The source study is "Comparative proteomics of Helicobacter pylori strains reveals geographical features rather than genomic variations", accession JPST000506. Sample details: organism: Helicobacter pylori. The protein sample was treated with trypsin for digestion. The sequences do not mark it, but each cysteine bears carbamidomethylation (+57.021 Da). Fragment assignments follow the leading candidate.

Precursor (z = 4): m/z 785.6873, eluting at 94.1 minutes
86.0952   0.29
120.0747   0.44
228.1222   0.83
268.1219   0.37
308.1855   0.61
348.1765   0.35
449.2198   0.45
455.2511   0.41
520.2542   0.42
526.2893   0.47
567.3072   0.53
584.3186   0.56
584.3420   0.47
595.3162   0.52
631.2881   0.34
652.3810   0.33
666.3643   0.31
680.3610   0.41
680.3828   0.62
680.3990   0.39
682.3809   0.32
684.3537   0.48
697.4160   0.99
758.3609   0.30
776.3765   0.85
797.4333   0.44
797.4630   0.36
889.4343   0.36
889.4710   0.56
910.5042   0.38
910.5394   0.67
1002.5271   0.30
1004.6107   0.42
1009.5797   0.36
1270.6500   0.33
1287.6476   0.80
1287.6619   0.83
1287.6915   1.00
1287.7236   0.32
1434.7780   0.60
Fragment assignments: 86.0952: Imm-L/I, 567.3072: b6-NH3+, 584.3420: b6+, 680.3990: b7-NH3+, 697.4160: b7+, 776.3765: y7+, 889.4710: y8+, 1004.6107: b10+, 1270.6500: y12-NH3+, 1287.6915: y12+, 1434.7780: y13+
Candidate: LNLSGVIPPIFASALLVFPSTILQQATSNK, probability 60%